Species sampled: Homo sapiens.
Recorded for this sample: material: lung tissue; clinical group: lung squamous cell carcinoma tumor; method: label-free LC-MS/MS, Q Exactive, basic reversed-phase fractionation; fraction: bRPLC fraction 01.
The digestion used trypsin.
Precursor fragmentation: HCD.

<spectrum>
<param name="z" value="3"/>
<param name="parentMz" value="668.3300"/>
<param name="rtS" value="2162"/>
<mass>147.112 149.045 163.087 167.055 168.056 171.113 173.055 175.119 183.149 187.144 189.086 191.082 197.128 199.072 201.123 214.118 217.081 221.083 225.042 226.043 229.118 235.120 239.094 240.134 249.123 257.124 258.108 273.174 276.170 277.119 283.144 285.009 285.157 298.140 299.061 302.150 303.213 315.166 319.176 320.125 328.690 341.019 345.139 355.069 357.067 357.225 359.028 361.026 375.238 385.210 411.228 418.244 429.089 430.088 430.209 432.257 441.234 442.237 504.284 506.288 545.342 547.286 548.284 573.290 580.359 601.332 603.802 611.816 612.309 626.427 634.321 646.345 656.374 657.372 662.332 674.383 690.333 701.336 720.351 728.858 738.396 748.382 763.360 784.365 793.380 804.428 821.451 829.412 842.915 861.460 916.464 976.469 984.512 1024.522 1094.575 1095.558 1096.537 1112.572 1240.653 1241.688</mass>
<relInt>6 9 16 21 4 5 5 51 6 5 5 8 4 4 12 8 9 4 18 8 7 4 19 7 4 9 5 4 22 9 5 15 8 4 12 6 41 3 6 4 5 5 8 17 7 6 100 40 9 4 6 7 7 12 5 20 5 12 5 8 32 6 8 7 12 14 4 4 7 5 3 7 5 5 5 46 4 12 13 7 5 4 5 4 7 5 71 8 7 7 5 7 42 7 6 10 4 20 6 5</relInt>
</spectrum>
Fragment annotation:
mz,ion
175.119,y1 +R
303.213,y2 +K
432.257,y3 +E
545.342,y4 +I
273.174,y4^2
674.383,y5 +E
821.451,y6 +F
411.228,y6^2
984.512,y7 +Y
1112.572,y8 +Q
728.858,y11^2 +SEQ
793.380,y12^2 +E
842.915,y13^2 +V
191.082,b1 +(carb)-F
319.176,b2 +K
418.244,b3 +V
547.286,b4 +E
634.321,b5 +S
763.360,b6 +E
656.374,y5-H2O
328.690,y5-H2O^2
804.428,y6-NH3
1094.575,y8-H2O
1095.558,y8-NH3
548.284,y8-NH3^2
611.816,y9-H2O^2
612.309,y9-NH3^2
720.351,y11-NH3^2
784.365,y12-H2O^2
302.150,b2-NH3
163.087,a1
662.332,precursor-H2O^3
189.086,internal-ES-CO
199.072,internal-ES-H2O
201.123,internal-VE-CO
217.081,internal-ES
229.118,internal-VE
249.123,internal-FE-CO
257.124,internal-QQ
258.108,internal-EQ
277.119,internal-FE
345.139,internal-SEQ
Proposed peptides: {"(carb)-FKVESEQQYFEIEKR": "90%"}
Theoretical neutral mass: 2001.9796 Da
Mass error: -5.7 ppm
Matched intensity: 49%
Measured neutral mass: 2001.968 Da